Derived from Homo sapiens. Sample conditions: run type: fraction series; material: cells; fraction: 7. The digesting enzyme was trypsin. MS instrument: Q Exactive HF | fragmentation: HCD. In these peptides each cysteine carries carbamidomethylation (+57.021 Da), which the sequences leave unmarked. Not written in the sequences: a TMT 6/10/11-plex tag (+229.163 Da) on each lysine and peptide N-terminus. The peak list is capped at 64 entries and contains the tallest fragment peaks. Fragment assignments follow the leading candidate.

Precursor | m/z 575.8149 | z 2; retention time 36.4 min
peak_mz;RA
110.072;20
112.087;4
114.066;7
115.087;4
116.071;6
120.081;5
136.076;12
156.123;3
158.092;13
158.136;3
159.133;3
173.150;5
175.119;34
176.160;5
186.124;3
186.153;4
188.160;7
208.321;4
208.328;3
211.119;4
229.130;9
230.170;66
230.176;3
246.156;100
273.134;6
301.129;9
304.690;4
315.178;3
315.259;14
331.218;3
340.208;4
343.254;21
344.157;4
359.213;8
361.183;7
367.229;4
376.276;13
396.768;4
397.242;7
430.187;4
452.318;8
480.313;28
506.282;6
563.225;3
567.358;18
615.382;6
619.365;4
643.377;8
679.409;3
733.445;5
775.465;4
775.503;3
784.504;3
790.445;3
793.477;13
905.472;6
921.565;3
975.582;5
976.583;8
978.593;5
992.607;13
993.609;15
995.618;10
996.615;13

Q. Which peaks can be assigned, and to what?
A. y1 +R = 175.119 | y2 +A = 246.156 | y3 +N[Deamidated] = 361.183 | b1 +L = 343.254 | b2 +H = 480.313 | b3 +Y = 643.377 | b4 +F = 790.445 | b5 +N[Deamidated] = 905.472 | y1-NH3 = 158.092 | y2-NH3 = 229.130 | y3-NH3 = 344.157 | a1 = 315.259 | a2 = 452.318 | a3 = 615.382 | HY-CO internal = 273.134 | HY internal = 301.129 | HYFN[Deamidated] internal = 563.225 | immonium H = 110.072 | immonium R-NH3 = 112.087 | immonium F = 120.081 | immonium Y = 136.076 | intact tag = 230.170

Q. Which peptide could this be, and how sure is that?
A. LHYFN[Deamidated]AR
ID confidence: 99%

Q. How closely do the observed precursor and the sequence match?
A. That is an error of +1.6 ppm, since the calculated m/z is 575.8140.

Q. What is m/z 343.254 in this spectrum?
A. Peak at m/z 343.254, assigned b1: the first residue (L), charge 1+.

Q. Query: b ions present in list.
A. b1, b2, b3, b4 and b5.